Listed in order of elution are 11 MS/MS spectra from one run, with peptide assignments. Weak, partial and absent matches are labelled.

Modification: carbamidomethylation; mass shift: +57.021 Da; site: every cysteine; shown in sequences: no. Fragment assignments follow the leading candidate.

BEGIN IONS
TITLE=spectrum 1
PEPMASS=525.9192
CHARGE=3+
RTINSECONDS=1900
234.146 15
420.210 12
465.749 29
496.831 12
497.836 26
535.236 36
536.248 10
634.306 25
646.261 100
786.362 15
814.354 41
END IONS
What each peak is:
m/z 234.146: y2+
m/z 420.210: y4+
m/z 465.749: y9++
m/z 535.236: y5+
m/z 634.306: y6+
m/z 646.261: b5+
m/z 786.362: a7+
m/z 814.354: b7+
Best hit: MRNEDPAKVN(+0.98)GESK (0.90)
Intensity explained: 85%

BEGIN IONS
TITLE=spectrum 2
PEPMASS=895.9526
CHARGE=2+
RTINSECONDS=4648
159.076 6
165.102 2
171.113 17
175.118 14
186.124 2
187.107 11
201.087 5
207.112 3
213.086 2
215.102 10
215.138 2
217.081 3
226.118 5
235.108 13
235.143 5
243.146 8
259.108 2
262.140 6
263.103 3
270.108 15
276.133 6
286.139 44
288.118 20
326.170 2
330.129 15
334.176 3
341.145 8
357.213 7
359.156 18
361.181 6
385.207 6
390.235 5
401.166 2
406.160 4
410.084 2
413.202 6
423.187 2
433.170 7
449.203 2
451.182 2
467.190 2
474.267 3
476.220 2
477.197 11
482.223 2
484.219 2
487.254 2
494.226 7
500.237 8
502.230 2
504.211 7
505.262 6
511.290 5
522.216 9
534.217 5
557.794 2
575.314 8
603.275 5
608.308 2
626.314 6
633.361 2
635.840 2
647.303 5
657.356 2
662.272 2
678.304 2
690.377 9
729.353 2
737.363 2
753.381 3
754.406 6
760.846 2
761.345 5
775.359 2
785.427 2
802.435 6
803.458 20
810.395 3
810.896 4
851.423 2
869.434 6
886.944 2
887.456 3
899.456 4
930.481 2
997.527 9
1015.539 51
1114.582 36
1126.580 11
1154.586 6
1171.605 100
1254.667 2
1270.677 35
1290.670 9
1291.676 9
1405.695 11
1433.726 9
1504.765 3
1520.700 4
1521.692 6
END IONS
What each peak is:
m/z 171.113: b2+
m/z 262.140: y2+
m/z 286.139: b3+
m/z 326.170: int PDL
m/z 330.129: int DVD
m/z 341.145: int QPD
m/z 357.213: a4+
m/z 359.156: int DKD
m/z 385.207: b4+
m/z 390.235: y3+
m/z 477.197: int DVDF
m/z 482.223: b5-H2O+
m/z 487.254: y4-H2O+
m/z 500.237: b5+
m/z 505.262: y4+
m/z 511.290: int PDLGK
m/z 626.314: int PDLGKD
m/z 633.361: y5+
m/z 647.303: b6+
m/z 690.377: y6+
m/z 775.359: b7+
m/z 803.458: y7+
m/z 810.395: y14++
m/z 810.896: y14++ 13C
m/z 886.944: p-NH3++
m/z 997.527: y9-H2O+
m/z 1015.539: y9+
m/z 1126.580: y10-NH3+
m/z 1290.670: y11+
m/z 1291.676: y11+ 13C
m/z 1405.695: y12+
m/z 1504.765: y13+
Best hit: GIDVDFQPDLGKDKDK as its M+1 isotope (0.99)
Intensity explained: 40%

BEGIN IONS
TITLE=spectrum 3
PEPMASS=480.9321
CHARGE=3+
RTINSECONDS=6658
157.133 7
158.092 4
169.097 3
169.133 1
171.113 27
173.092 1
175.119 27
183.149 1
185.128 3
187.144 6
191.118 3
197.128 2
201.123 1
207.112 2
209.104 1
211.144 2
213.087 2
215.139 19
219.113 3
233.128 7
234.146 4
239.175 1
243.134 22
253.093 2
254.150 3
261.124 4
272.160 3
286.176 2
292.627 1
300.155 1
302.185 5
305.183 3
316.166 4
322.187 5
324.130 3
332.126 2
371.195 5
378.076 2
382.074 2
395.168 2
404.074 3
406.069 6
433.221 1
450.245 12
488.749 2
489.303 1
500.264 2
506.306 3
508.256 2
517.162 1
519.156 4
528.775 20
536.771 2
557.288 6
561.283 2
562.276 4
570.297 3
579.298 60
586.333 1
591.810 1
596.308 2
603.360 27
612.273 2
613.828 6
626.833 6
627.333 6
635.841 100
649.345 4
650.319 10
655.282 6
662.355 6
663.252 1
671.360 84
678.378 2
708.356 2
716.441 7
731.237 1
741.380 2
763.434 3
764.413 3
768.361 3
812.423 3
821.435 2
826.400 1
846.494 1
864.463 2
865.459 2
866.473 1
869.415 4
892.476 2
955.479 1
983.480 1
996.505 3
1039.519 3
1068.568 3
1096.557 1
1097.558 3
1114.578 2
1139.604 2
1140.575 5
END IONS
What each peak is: no ion series assigned
Best hit: no peptide assigned

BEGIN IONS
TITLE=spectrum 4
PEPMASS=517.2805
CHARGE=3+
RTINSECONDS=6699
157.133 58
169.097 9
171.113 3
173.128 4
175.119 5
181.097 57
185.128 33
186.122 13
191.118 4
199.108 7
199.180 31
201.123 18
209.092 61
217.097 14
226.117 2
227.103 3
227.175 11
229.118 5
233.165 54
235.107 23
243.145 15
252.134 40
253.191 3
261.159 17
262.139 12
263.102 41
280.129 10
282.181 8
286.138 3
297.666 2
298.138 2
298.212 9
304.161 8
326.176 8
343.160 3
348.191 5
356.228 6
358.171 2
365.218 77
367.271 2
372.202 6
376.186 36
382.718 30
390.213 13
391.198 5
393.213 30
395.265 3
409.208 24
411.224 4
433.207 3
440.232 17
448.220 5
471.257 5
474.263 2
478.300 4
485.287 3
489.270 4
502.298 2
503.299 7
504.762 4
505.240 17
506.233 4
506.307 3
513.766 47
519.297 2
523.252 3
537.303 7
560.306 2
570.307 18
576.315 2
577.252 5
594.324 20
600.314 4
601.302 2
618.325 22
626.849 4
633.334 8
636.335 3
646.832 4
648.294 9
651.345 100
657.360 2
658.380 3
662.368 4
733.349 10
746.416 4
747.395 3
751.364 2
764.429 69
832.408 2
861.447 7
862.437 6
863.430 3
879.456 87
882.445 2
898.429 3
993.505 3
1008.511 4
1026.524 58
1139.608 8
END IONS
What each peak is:
m/z 157.133: int AL-CO
m/z 169.097: int PA
m/z 171.113: int LG
m/z 185.128: int AL
m/z 186.122: int GK
m/z 199.108: a2+
m/z 199.180: int LI-CO
m/z 201.123: int DL-CO
m/z 209.092: b2-H2O+
m/z 227.103: b2+
m/z 227.175: int LI
m/z 229.118: int DL
m/z 233.165: int IF-CO
m/z 235.107: int FD-CO
m/z 243.145: int GGK
m/z 261.159: int IF
m/z 262.139: y2+
m/z 263.102: int FD
m/z 280.129: b3-H2O+
m/z 282.181: int PAL
m/z 286.138: int DLG
m/z 297.666: y5++
m/z 298.138: b3+
m/z 298.212: int ALI
m/z 326.176: y6++
m/z 343.160: int DLGG
m/z 356.228: int LGGK
m/z 376.186: int IFD
m/z 382.718: y7++
m/z 390.213: int GGKF
m/z 391.198: y3-H2O+
m/z 393.213: b4-H2O+
m/z 395.265: int PALI
m/z 409.208: y3+
m/z 411.224: b4+
m/z 433.207: int FDLG
m/z 440.232: y8++
m/z 448.220: int GKFD
m/z 474.263: y13+++
m/z 489.270: int LIFD
m/z 504.762: y9-H2O++
m/z 513.766: y9++
m/z 519.297: y4-H2O+
m/z 537.303: y4+
m/z 570.307: y10++
m/z 576.315: y5-H2O+
m/z 594.324: y5+
m/z 626.849: y11++
m/z 633.334: y6-H2O+
m/z 636.335: b12-NH3++
m/z 651.345: y6+
m/z 657.360: int PALIFD
m/z 662.368: y12++
m/z 746.416: y7-H2O+
m/z 764.429: y7+
m/z 861.447: y8-H2O+
m/z 862.437: y8-NH3+
m/z 879.456: y8+
m/z 1008.511: y9-H2O+
m/z 1026.524: y9+
m/z 1139.608: y10+
Best hit: EPALIFDLGGKFDK (0.99)
Intensity explained: 76%; Termini: one end was not made by the enzyme

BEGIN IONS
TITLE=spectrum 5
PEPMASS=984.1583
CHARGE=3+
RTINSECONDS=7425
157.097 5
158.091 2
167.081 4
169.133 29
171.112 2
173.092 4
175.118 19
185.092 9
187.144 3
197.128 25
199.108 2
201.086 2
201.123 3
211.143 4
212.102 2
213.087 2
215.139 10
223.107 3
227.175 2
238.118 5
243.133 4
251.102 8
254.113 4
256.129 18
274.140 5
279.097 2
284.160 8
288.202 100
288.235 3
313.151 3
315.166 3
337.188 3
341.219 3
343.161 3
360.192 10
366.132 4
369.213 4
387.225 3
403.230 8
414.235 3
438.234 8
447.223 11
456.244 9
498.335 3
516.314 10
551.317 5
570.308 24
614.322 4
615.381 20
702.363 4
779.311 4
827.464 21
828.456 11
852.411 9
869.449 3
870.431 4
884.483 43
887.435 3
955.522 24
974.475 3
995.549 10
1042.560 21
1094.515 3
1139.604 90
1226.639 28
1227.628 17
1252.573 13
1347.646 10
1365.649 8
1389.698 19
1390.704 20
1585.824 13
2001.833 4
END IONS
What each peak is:
m/z 157.097: int SP-CO
m/z 158.091: y1-NH3+
m/z 167.081: int SP-H2O
m/z 169.133: int PV-CO
m/z 173.092: b2+
m/z 175.118: y1+
m/z 185.092: int SP
m/z 187.144: int TL-CO
m/z 197.128: int PV
m/z 201.123: int LS
m/z 211.143: int LP
m/z 213.087: int PD
m/z 215.139: int TL
m/z 223.107: int SY-CO
m/z 251.102: int SY
m/z 256.129: b3-H2O+
m/z 274.140: b3+
m/z 279.097: int YD
m/z 288.202: y2+
m/z 313.151: int PSAG
m/z 343.161: int SPSA
m/z 360.192: int PVY
m/z 366.132: int SYD
m/z 369.213: b4-H2O+
m/z 387.225: b4+
m/z 403.230: y3+
m/z 414.235: y7++
m/z 447.223: int PVYS
m/z 456.244: b5-H2O+
m/z 516.314: y4+
m/z 570.308: y11++
m/z 615.381: y5+
m/z 702.363: b7+
m/z 827.464: y7+
m/z 870.431: b9-NH3+
m/z 884.483: y8+
m/z 887.435: b9+
m/z 955.522: y9+
m/z 974.475: b10+
m/z 1042.560: y10+
m/z 1139.604: y11+
m/z 1226.639: y12+
m/z 1252.573: b12+
m/z 1347.646: b13-H2O+
m/z 1365.649: b13+
m/z 1389.698: y13+
m/z 1390.704: y13+ 13C
m/z 1585.824: y15+
Best hit: TATLSLN(+0.98)GQSYDLPVYSPSAGPDVIDIR (0.98)
Intensity explained: 85%

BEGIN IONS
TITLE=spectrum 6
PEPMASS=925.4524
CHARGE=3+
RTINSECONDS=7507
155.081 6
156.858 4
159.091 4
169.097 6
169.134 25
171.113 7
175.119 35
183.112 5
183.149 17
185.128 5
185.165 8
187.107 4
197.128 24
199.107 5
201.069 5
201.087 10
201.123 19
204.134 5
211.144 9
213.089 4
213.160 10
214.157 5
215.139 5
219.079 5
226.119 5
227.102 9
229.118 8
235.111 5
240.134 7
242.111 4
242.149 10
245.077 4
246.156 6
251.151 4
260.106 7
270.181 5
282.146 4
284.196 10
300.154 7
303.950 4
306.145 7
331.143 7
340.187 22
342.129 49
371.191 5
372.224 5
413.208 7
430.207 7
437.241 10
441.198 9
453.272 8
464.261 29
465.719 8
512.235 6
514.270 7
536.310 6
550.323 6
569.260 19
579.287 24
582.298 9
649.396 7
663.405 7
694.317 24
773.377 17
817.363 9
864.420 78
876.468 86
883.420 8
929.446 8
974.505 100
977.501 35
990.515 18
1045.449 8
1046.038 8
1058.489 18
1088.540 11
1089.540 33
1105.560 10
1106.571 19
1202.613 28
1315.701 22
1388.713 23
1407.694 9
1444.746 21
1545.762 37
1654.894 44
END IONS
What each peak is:
m/z 175.119: y1+
m/z 242.149: int AGI
m/z 246.156: y2+
m/z 260.106: b2+
m/z 282.146: int AVE-H2O
m/z 284.196: int LGI
m/z 300.154: int AVE
m/z 331.143: b3+
m/z 342.129: int PED
m/z 371.191: int EAGI
m/z 430.207: b4+
m/z 441.198: int PEDV
m/z 464.261: y4+
m/z 579.287: y5+
m/z 694.317: y6+
m/z 773.377: y14++
m/z 864.420: y8+
m/z 929.446: b9+
m/z 977.501: y9+
m/z 1058.489: b10+
m/z 1088.540: y10-NH3+
m/z 1089.540: y10-NH3+ 13C
m/z 1105.560: y10+
m/z 1106.571: y10+ 13C
m/z 1545.762: y14+
Best hit: MQAVEEAGIEVAPEDVQLGIDDFAAR as its M+1 isotope (0.99)
Intensity explained: 39%

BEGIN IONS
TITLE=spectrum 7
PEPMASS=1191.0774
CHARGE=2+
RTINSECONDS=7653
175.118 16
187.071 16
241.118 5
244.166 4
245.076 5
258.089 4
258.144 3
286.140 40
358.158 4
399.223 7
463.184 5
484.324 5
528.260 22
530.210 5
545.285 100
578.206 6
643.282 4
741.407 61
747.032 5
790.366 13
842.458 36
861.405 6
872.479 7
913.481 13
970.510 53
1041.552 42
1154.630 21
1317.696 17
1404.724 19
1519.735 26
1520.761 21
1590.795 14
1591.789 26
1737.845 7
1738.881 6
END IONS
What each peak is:
m/z 175.118: y1+
m/z 187.071: b2+
m/z 245.076: int DE
m/z 258.089: int PC
m/z 258.144: a3+
m/z 286.140: b3+
m/z 358.158: int IDE
m/z 399.223: b4+
m/z 463.184: int DEFA
m/z 528.260: y4-NH3+
m/z 545.285: y4+
m/z 643.282: b6+
m/z 741.407: y6+
m/z 790.366: b7+
m/z 842.458: y7+
m/z 861.405: b8+
m/z 913.481: y8+
m/z 970.510: y9+
m/z 1041.552: y10+
m/z 1154.630: y11+
m/z 1317.696: y12+
m/z 1404.724: y13+
m/z 1519.735: y14+
m/z 1590.795: y15+
m/z 1591.789: y15+ 13C
m/z 1737.845: y16+
Best hit: DAVIDEFADSYLAGATPVPCIR as its M+1 isotope (0.99)
Intensity explained: 90%

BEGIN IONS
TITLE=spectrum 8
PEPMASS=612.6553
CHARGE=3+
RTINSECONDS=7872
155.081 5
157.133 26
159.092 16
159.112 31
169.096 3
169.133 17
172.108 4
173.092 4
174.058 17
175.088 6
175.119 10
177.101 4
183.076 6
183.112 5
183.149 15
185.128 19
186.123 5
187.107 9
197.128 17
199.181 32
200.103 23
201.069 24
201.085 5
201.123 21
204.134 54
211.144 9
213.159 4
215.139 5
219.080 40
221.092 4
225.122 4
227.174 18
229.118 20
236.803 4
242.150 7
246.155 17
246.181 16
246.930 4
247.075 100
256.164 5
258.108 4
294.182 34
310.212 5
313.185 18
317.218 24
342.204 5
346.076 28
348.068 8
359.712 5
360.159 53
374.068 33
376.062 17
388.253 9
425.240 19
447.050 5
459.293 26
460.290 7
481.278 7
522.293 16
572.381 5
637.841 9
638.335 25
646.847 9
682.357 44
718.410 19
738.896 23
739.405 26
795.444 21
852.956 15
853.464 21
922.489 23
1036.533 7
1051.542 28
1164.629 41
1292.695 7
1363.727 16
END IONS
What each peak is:
m/z 157.133: int IA-CO
m/z 159.112: y3++
m/z 172.108: int AQ-CO
m/z 173.092: int EA-CO
m/z 183.076: int EA-H2O
m/z 185.128: int IA
m/z 186.123: y2-H2O+
m/z 187.107: y2-NH3+
m/z 199.181: int LI-CO
m/z 200.103: int AQ
m/z 201.085: int EA
m/z 201.123: int DL-CO
m/z 204.134: y2+
m/z 219.080: a2+
m/z 227.174: int LI
m/z 229.118: int DL
m/z 242.150: int QL
m/z 247.075: b2+
m/z 256.164: int IAA
m/z 313.185: int IAQ
m/z 317.218: y3+
m/z 342.204: y7-NH3++
m/z 360.159: b3+
m/z 388.253: y4+
m/z 459.293: y5+
m/z 572.381: y6+
m/z 637.841: y12-H2O++
m/z 638.335: y12-NH3++
m/z 646.847: y12++
m/z 682.357: y13++
m/z 738.896: y14++
m/z 795.444: y15++
m/z 852.956: y16++
m/z 853.464: y16++ 13C
m/z 922.489: y9+
m/z 1051.542: y10+
m/z 1164.629: y11+
m/z 1292.695: y12+
m/z 1363.727: y13+
Best hit: MDLIAQLEAEQIAALGK with a sodium ion in place of a proton (+21.982 Da) (unlocalised) (0.90)

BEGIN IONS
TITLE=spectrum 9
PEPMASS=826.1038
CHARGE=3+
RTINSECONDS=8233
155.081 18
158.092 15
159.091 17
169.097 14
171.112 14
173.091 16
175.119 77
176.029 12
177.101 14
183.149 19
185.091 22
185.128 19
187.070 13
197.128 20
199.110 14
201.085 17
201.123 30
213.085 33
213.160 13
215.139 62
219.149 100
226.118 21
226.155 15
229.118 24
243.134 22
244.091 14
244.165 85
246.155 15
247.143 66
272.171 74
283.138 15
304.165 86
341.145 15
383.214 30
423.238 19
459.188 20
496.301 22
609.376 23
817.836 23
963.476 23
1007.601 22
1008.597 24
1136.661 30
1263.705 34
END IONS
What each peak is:
m/z 158.092: y1-NH3+
m/z 175.119: y1+
m/z 219.149: a2+
m/z 246.155: y2+
m/z 247.143: b2+
m/z 304.165: b3+
m/z 383.214: y3+
m/z 496.301: y4+
m/z 609.376: y5+
m/z 1007.601: y9+
m/z 1008.597: y9+ 13C
m/z 1263.705: y11+
Best hit: VFGFPDYTTALQQGDLLLIHAR as its M+1 isotope (0.90)
Intensity explained: 40%

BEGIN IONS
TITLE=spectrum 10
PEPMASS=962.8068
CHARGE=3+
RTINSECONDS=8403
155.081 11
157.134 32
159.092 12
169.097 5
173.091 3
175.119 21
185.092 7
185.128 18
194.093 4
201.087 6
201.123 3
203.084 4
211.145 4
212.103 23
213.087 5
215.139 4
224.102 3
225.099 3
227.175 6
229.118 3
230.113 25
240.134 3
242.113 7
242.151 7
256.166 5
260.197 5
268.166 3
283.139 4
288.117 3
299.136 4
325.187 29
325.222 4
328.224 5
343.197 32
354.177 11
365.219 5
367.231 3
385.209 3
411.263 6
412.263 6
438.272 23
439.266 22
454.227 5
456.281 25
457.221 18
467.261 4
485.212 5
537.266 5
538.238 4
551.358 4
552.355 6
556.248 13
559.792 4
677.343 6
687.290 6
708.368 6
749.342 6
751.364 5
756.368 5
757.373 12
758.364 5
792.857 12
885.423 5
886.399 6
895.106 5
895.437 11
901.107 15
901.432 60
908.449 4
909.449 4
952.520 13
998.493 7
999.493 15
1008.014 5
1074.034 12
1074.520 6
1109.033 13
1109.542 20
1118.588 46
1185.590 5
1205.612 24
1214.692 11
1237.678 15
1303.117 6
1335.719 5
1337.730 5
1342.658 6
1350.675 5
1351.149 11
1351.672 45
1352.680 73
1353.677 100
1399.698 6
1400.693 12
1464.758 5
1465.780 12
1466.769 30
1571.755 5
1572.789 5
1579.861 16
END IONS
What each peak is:
m/z 157.134: a2+
m/z 159.092: W immonium
m/z 175.119: y1+
m/z 185.128: b2+
m/z 559.792: y10++
m/z 708.368: y6+
m/z 901.107: y26+++
m/z 908.449: y8+
m/z 909.449: y8+ 13C
m/z 999.493: y19-NH3++
m/z 1008.014: y19++
m/z 1109.033: y21++
m/z 1109.542: y21++ 13C
m/z 1118.588: y10+
m/z 1205.612: y11+
m/z 1342.658: y12+
m/z 1351.149: y26++
m/z 1399.698: y13+
m/z 1400.693: y13+ 13C
Best hit: AIPGSGWAMAQLMATGHSPLAEAFSLDR as its M+1 isotope (0.90)
Intensity explained: 23%

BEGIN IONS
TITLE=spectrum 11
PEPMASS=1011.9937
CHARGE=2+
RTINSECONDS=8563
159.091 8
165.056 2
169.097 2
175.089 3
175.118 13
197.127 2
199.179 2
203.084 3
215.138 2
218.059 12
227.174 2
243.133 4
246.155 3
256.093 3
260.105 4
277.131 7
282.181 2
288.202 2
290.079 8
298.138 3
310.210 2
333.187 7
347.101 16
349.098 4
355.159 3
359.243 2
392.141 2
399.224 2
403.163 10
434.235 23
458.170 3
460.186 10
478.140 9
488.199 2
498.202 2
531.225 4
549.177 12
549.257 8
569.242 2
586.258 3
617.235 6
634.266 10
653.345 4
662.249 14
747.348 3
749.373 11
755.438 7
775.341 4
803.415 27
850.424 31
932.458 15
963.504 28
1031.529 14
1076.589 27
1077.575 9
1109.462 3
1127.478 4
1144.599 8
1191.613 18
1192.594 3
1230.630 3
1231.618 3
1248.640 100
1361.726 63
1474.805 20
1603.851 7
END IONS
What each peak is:
m/z 175.089: a2+
m/z 175.118: y1+
m/z 197.127: int IT-H2O
m/z 199.179: int II-CO
m/z 203.084: b2+
m/z 215.138: int IT
m/z 218.059: int GC
m/z 227.174: int II
m/z 243.133: int EI
m/z 246.155: y2+
m/z 260.105: b3+
m/z 290.079: int CE
m/z 333.187: y3+
m/z 347.101: int GCE
m/z 349.098: int MGC
m/z 399.224: int IIGD
m/z 403.163: int CEI
m/z 434.235: y4+
m/z 460.186: int GCEI
m/z 478.140: int MGCE
m/z 549.177: b5+
m/z 549.257: y5+
m/z 747.348: a7+
m/z 749.373: y7+
m/z 775.341: b7+
m/z 850.424: y8+
m/z 963.504: y9+
m/z 1076.589: y10+
m/z 1191.613: y11+
m/z 1230.630: y12-H2O+
m/z 1231.618: y12-NH3+
m/z 1248.640: y12+
m/z 1361.726: y13+
m/z 1474.805: y14+
m/z 1603.851: y15+
Best hit: AMGCEIIGDIITSLDTSAR (0.99)
Intensity explained: 72%

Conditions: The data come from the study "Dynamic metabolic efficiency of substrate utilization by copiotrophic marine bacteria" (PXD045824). Species in the dataset: Alteromonas macleodii and Ruegeria pomeroyi DSS-3. The sample: strain: DSS-3; material: cells; medium: acetate. Enzyme: trypsin. Measurements were performed with Orbitrap Fusion as the instrument.